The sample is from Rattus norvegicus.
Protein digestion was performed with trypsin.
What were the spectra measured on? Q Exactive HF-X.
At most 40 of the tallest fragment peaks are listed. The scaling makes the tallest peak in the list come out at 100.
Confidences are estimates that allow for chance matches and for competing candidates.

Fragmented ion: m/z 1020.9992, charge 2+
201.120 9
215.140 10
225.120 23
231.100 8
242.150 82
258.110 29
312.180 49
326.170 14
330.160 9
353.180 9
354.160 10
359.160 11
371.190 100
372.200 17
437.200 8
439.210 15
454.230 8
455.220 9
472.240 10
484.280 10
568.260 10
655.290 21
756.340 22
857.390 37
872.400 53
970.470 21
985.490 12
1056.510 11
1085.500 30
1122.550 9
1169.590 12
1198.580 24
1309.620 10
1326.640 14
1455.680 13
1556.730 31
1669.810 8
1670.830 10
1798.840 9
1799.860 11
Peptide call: SLEAYLNQHLPGFGSDHR
Certainty: fairly confident, 90%
Theoretical neutral mass: 2039.9813 Da; Share of listed intensity explained: 20%; Backbone bonds with an ion: 6 of 17; Protein: Acyl-CoA dehydrogenase family member 11 (Acad11, B3DMA2); Protein positions: 22-39; Precursor neutral mass: 2039.984 Da; Order not shown by the fragments: S1-L2, A4-Q8, P11-D16, H17-R18
Ions assigned:
  201.120 b(2)
  312.180 y(2)
  330.160 b(3)
  872.400 y(8)
  985.490 y(9)
  1056.510 b(9)
  1122.550 y(10)
  1169.590 b(10)
Further peaks fit a co-eluting peptide: IQEITEQLDITTSEYEK, 2+, precursor 1020.50. Ions: b(2) 242.150, b(3) 371.190, b(4) 484.280, y(4) 568.260, y(5) 655.290, y(6) 756.340, y(7) 857.390, y(8) 970.470, y(9) 1085.500, y(10) 1198.580, y(11) 1326.640, y(12) 1455.680, y(13) 1556.730, y(14) 1669.810